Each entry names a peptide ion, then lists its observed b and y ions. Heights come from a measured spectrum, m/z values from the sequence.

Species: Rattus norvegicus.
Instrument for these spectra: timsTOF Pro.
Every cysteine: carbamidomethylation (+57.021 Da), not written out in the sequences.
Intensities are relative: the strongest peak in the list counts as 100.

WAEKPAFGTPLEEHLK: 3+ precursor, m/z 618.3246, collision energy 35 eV
258.1237 40 <b2>
260.1969 38 <y2>
387.1663 21 <b3>
397.2558 4 <y3>
433.2425 60 <y7++>
483.7664 45 <y8++>
515.2612 40 <b4>
526.2984 31 <y4>
612.3140 38 <b5>
655.3409 39 <y5>
664.3377 40 <b12++>
669.8563 28 <y12++>
683.3511 28 <b6>
733.9037 27 <y13++>
768.4250 51 <y6>
798.4250 23 <y14++>
830.4196 32 <b7>
833.9436 50 <y15++>
865.4778 100 <y7>
887.4410 27 <b8>
988.4887 27 <b9>
1023.5469 22 <y9>
1338.7052 28 <y12>

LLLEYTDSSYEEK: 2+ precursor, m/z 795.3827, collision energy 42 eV
227.1754 9 <b2>
340.2595 91 <b3>
469.3021 71 <b4>
568.2613 52 <y4>
632.3654 28 <b5>
655.2933 52 <y5>
742.3254 51 <y6>
848.4400 47 <b7>
857.3523 36 <y7>
958.4000 100 <y8>
1121.4634 76 <y9>
1250.5059 50 <y10>
1363.5900 10 <y11>
1476.6741 38 <y12>

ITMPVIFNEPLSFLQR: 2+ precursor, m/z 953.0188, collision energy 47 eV
416.2616 62 <y3>
443.2323 58 <b4>
542.3007 100 <b5>
650.3621 46 <y5>
655.3848 81 <b6>
763.4461 53 <y6>
802.4532 29 <b7>
860.4988 64 <y7>
916.4961 20 <b8>
989.5414 47 <y8>
1045.5387 9 <b9>
1103.5844 9 <y9>
1250.6528 55 <y10>
1363.7368 10 <y11>
1559.8580 30 <y13>

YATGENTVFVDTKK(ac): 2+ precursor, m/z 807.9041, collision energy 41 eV
235.1077 55 <b2>
317.2183 67 <y2>
336.1554 69 <b3>
393.1768 100 <b4>
418.2660 42 <y3>
522.2195 60 <b5>
533.2930 54 <y4>
632.3614 51 <y5>
636.2624 43 <b6>
737.3101 34 <b7>
779.4298 63 <y6>
836.3785 28 <b8>
878.4982 96 <y7>
979.5459 47 <y8>
983.4469 30 <b9>
1093.5887 64 <y9>
1197.5422 42 <b11>
1222.6313 36 <y10>
1279.6528 17 <y11>
1298.5900 36 <b12>
1380.7006 47 <y12>
1451.7377 45 <y13>

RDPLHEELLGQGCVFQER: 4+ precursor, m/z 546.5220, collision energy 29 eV
439.2118 43 <b7++>
482.2722 72 <b4>
495.7538 72 <b8++>
552.2958 100 <b9++>
579.2885 83 <y4>
580.8066 17 <b10++>
619.3311 46 <b5>
673.3466 64 <b12++>
678.3569 39 <y5>
748.3737 42 <b6>
753.3619 85 <b13++>
838.3876 41 <y6>
877.4163 9 <b7>
895.4091 12 <y7>
990.5003 9 <b8>

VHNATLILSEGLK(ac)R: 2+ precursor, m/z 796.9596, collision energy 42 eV
237.1346 55 <b2>
351.1775 40 <b3>
422.2146 77 <b4>
515.3300 36 <y4>
523.2623 79 <b5>
636.3464 42 <b6>
644.3726 29 <y5>
731.4046 100 <y6>
749.4305 29 <b7>
844.4887 79 <y7>
862.5145 8 <b8>
949.5466 40 <b9>
957.5728 60 <y8>
1070.6569 36 <y9>
1171.7045 20 <y10>
1242.7416 50 <y11>
1356.7845 41 <y12>
1418.8002 34 <b13>

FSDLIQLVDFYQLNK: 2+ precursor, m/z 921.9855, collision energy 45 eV
350.1347 100 <b3>
463.2187 40 <b4>
502.2984 30 <y4>
576.3028 29 <b5>
665.3617 27 <y5>
704.3614 29 <b6>
812.4301 32 <y6>
817.4454 26 <b7>
916.5139 44 <b8>
927.4570 16 <y7>
1026.5255 7 <y8>
1139.6095 7 <y9>
1178.6093 42 <b10>
1267.6681 19 <y10>
1493.8363 41 <y12>

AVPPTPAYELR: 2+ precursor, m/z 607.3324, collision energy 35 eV
288.2030 62 <y2>
580.3090 61 <y4>
651.3461 62 <y5>
748.3988 68 <y6>
849.4465 45 <y7>
946.4993 96 <y8>
1043.5520 100 <y9>

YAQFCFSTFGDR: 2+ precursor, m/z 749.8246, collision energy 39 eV
235.1077 38 <b2>
347.1674 41 <y3>
363.1663 47 <b3>
494.2358 29 <y4>
510.2347 18 <b4>
595.2834 57 <y5>
670.2654 9 <b5>
682.3155 35 <y6>
829.3839 100 <y7>
989.4146 48 <y8>
1136.4829 37 <y9>
1152.4819 5 <b9>
1264.5415 19 <y10>
1335.5786 16 <y11>

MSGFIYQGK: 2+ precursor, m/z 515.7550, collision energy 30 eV
332.1928 82 <y3>
495.2562 38 <y4>
536.2537 88 <b5>
608.3402 100 <y5>
755.4086 27 <y6>
812.4301 69 <y7>
899.4622 60 <y8>

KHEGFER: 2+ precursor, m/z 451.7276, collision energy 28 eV
266.1612 25 <b2>
395.2037 24 <b3>
451.2299 22 <y3>
452.2252 31 <b4>
508.2514 34 <y4>
637.2940 100 <y5>
728.3362 12 <b6>
774.3529 27 <y6>

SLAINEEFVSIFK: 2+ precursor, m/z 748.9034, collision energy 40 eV
272.1605 60 <b3>
294.1812 64 <y2>
385.2445 43 <b4>
494.2973 100 <y4>
499.2875 35 <b5>
740.4341 52 <y6>
869.4767 37 <y7>
904.4411 45 <b8>
998.5193 37 <y8>
1112.5623 41 <y9>
1225.6464 23 <y10>
1296.6835 29 <y11>